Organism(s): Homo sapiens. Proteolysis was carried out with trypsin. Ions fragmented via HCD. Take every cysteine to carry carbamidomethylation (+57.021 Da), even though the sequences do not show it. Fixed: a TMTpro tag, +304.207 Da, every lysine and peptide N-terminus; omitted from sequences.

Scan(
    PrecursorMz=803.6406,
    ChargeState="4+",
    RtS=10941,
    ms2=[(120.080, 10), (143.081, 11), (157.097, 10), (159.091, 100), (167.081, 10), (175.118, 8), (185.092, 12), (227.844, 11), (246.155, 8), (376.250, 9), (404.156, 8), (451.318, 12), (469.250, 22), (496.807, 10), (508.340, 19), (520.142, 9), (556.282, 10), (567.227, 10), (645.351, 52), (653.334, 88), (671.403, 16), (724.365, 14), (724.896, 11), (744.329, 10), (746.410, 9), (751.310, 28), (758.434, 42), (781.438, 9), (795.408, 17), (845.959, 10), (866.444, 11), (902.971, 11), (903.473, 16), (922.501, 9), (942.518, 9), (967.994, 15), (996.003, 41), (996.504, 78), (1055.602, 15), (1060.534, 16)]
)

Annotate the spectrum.
159.091 [immonium W], 653.334 [y7-H3PO4], 996.504 [b17++ 13C], 645.351 [b4], 758.434 [b5], 996.003 [b17++], 751.310 [y7], 469.250 [y5-H3PO4], 795.408 [y9-H3PO4], 903.473 [b15++ 13C], 1055.602 [b8], 724.365 [y8-H3PO4], 185.092 [PS internal], 902.971 [b15++], 866.444 [y10-H3PO4], 143.081 [AA internal], 167.081 [PS-H2O internal], 157.097 [PS-CO internal], 567.227 [y5], 556.282 [y6-H3PO4], 376.250 [b1], 942.518 [b7], 175.118 [y1], 246.155 [y2]

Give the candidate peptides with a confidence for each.
AGPDLPSLPSHALEDEGWAAAAPSPGS[Phospho]AR [0.98]